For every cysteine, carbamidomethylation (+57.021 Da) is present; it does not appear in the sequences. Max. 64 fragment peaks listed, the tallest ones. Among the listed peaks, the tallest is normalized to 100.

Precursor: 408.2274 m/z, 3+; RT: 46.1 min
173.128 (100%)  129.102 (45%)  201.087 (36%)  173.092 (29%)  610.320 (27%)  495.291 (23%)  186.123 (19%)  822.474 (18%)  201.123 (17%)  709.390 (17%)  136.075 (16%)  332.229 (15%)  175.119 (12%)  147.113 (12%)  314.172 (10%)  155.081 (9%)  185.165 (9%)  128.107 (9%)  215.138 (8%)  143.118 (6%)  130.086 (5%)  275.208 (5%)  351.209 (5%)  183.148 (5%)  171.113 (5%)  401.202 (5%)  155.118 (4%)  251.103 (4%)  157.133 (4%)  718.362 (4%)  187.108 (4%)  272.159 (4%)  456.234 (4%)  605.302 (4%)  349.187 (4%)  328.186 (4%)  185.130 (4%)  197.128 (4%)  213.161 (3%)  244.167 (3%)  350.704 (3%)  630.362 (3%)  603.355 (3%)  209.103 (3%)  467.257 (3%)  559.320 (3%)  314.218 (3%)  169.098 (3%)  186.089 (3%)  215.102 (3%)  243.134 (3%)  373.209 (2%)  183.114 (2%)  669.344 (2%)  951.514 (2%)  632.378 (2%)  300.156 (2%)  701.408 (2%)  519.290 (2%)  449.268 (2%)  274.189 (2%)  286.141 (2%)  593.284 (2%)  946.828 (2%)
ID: TVAELVDYGKK (secure, 99%)
Elemental formula: C55H91N13O18
Monoisotopic mass: 1221.6605 Da
Explained intensity: 81%
Bonds covered: 9 of 10
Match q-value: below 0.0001
Source protein: Extra-cytoplasmic Solute Receptor (bug, Q1LGY3)
Measured neutral mass: 1221.660 Da
Residues whose order the peaks leave open: T1-V2
Assigned peaks:
* 147.113 = y1
* 275.208 = y2
* 332.229 = y3
* 495.291 = y4
* 610.320 = y5
* 709.390 = y6
* 822.474 = y7
* 951.514 = y8
* 201.123 = b2
* 272.159 = b3
* 401.202 = b4
* 129.102 = y1-H2O
* 130.086 = y1-NH3
* 314.218 = y3-H2O
* 467.257 = y8-H2O++
* 183.114 = b2-H2O
* 173.128 = a2
* 244.167 = a3
* 373.209 = a4
* 143.118 = internal-VA-CO
* 171.113 = internal-VA
* 173.092 = internal-AE-CO
* 185.165 = internal-LV-CO
* 186.123 = internal-GK
* 187.108 = internal-VD-CO
* 201.087 = internal-AE
* 213.161 = internal-LV
* 215.102 = internal-VD
* 215.138 = internal-EL-CO
* 243.134 = internal-EL
* 300.156 = internal-VAE
* 314.172 = internal-AEL
* 328.186 = internal-LVD
* 349.187 = internal-YGK
* 136.075 = Y immonium

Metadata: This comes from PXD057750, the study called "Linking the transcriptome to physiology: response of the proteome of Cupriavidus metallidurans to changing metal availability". Origin (species): Cupriavidus metallidurans CH34. The sample: medium: Tris-buffered mineral salt medium with sodium gluconate. The digesting enzyme was trypsin. The instrument was Orbitrap Exploris 480, and the fragmentation method was HCD.